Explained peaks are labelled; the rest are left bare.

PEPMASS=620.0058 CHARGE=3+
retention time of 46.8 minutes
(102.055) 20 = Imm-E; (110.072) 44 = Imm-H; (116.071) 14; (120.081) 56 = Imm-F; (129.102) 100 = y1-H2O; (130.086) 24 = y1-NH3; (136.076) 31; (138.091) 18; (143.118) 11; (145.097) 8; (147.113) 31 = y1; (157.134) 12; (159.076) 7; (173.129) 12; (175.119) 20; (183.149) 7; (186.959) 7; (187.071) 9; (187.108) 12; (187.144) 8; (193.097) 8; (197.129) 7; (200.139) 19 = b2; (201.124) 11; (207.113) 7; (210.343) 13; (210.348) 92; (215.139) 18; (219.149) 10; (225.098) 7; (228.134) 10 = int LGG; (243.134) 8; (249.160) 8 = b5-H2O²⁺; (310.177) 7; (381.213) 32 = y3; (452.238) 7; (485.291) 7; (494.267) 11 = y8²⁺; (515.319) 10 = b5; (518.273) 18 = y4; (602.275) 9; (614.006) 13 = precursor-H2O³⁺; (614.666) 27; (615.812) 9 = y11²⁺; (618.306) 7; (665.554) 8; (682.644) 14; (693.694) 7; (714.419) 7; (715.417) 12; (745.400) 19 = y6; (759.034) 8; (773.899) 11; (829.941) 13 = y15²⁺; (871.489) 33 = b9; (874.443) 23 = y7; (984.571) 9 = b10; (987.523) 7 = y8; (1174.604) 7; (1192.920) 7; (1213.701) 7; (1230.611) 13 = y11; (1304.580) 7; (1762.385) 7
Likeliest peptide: KAITTLGGELENIHSFK
Match confidence: 99%
Competing matches: none in contention
Chemical formula: C83H136N22O26
Theoretical neutral mass: 1856.9996 Da
Precursor error: -2.2 ppm
Explained intensity: 50%
Bonds covered: 9 of 16
Protein match: Ribosomal RNA small subunit methyltransferase G (rsmG, P25813)
Organism: Bacillus subtilis
Stretches of unproven order: K1-A2, I3-T5, G7-E9, N12-I13, S15-F16

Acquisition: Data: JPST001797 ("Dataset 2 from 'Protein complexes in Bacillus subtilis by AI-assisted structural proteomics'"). The material is from Bacillus subtilis subsp. subtilis str. 168. Experimental condition: strain: 168; material: cell debris (insoluble fraction); treatment: in-cell crosslinking with DSSO; fraction: SCX 14. The peptides result from digestion with trypsin. What were the spectra measured on? Q Exactive HF.